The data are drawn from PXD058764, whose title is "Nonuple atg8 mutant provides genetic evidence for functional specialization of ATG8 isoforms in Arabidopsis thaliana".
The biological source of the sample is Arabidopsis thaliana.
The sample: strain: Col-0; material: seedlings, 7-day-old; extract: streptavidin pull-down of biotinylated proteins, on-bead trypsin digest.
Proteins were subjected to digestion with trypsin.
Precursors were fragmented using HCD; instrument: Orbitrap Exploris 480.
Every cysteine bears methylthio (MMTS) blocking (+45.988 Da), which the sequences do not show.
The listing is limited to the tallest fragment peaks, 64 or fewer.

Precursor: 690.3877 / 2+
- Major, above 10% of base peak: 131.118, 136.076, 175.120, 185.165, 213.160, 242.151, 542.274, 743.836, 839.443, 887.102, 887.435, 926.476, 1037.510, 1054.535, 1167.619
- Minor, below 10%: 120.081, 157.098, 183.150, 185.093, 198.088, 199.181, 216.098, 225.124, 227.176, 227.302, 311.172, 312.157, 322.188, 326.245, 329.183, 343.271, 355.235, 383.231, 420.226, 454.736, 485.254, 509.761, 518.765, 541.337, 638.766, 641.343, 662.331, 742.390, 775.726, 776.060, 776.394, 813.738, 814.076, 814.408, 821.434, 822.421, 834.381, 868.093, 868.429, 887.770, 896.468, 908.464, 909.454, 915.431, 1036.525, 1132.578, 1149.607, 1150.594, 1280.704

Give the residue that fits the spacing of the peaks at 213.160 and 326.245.
Measured gap 113.085 versus residue mass 113.084: a match to leucine or isoleucine (L/I).

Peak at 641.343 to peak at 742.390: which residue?
Spacing 101.047 -> threonine (T), residue mass 101.048.

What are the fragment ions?
mz,ion
175.120,y1
322.188,y2
485.254,y3
542.274,y4
641.343,y5
742.390,y6
839.443,y7
420.226,y7++
926.476,y8
1054.535,y9
1167.619,y10
1280.704,y11
213.160,b2
326.245,b3
541.337,b5
821.434,y7-H2O
822.421,y7-NH3
908.464,y8-H2O
909.454,y8-NH3
454.736,y8-H2O++
1036.525,y9-H2O
1037.510,y9-NH3
518.765,y9-H2O++
1149.607,y10-H2O
1150.594,y10-NH3
185.165,a2
157.098,internal VG
185.093,internal SP
198.088,internal QS-H2O
199.181,internal IL-CO
216.098,internal QS
227.176,internal IL
242.151,internal LQ
311.172,internal LQS-H2O
329.183,internal LQS
355.235,internal ILQ
120.081,imm F
136.076,imm Y

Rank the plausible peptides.
1) VILQSPTVGYFR - confident, 99%

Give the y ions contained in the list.
y1, y2, y3, y4, y5, y6, y7, y8, y9, y10 and y11.